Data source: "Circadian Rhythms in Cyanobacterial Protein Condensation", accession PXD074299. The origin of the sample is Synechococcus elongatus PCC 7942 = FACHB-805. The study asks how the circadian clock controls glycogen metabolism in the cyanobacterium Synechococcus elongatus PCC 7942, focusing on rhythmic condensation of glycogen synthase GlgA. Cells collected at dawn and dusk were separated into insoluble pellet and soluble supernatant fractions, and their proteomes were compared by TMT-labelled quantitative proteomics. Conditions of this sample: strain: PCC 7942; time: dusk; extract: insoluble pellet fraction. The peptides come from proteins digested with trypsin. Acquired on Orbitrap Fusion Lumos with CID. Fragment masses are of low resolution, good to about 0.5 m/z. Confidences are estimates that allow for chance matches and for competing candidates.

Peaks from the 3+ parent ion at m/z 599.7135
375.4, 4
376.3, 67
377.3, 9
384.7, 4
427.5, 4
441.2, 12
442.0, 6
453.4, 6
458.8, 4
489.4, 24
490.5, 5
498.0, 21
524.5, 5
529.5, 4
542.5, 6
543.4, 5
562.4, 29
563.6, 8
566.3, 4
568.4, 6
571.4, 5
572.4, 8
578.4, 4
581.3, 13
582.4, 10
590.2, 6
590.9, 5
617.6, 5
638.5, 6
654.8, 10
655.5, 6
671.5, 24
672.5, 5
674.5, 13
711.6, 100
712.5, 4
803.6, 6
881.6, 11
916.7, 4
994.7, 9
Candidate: [TMT6plex]-SILQPILEGQIK[TMT6plex], 99%
Formula: C77[13C]8H147N17[15N]2O22
Monoisotopic mass: 1796.1177 Da
Matched intensity: 74%
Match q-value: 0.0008
Measured neutral mass: 1796.119 Da
Order not shown by the fragments: S1-Q4, P5-I6
Matched peaks: 376.3 -> y1; 489.4 -> y2; 617.6 -> y3; 674.5 -> y4; 803.6 -> y5; 916.7 -> y6; 458.8 -> y6(2+); 671.5 -> b4; 881.6 -> b6; 441.2 -> b6(2+); 994.7 -> b7; 498.0 -> b7(2+); 562.4 -> b8(2+); 590.9 -> b9(2+); 654.8 -> b10(2+); 711.6 -> b11(2+); 377.3 -> y1+i; 490.5 -> y2+i; 672.5 -> b4+i